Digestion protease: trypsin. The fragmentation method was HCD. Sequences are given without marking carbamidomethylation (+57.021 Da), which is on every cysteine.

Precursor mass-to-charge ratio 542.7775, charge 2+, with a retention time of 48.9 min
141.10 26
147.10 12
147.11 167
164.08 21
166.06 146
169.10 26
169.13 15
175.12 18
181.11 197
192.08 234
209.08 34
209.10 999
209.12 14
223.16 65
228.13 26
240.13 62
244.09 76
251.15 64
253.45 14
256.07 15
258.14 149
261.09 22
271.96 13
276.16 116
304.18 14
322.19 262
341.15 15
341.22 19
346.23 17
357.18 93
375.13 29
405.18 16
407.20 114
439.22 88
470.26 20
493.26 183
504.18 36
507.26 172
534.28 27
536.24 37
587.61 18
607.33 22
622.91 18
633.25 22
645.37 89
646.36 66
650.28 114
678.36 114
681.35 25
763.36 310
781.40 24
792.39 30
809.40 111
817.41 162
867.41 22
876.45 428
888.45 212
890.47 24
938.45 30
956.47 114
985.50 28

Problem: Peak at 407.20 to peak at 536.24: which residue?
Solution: The gap equals 129.04 and corresponds to glutamate (E), which has a residue mass of 129.04.

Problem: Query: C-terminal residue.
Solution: Lysine, symbol K.

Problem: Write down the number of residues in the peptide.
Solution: 9 residues.

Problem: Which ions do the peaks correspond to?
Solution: {"147.11": "y(1) +K", "276.16": "y(2) +E", "407.20": "y(3) +M", "536.24": "y(4) +E", "650.28": "y(5) +N", "763.36": "y(6) +L", "876.45": "y(7) +I", "507.26": "y(8)(2+) +H", "209.10": "b(2) +AH", "322.19": "b(3) +I", "678.36": "b(6) +LNE", "809.40": "b(7) +M", "258.14": "y(2)-H2O", "633.25": "y(5)-NH3", "304.18": "b(3)-H2O", "181.11": "a(2)", "781.40": "a(7)", "223.16": "internal-HI-CO", "228.13": "internal-LN", "244.09": "internal-NE", "251.15": "internal-HI", "261.09": "internal-EM", "341.22": "internal-ILN", "357.18": "internal-LNE", "375.13": "internal-NEM", "470.26": "internal-ILNE", "504.18": "internal-NEME"}

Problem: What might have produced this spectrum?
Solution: AHILNEMEK
Confidence in the match: firm
Close rivals: none in contention
Further peaks fit a co-eluting peptide: VPAGDANVVSR [z=2] - y(1) 175.12, y(6) 645.37, y(8) 817.41, y(9) 888.45, y(10) 985.50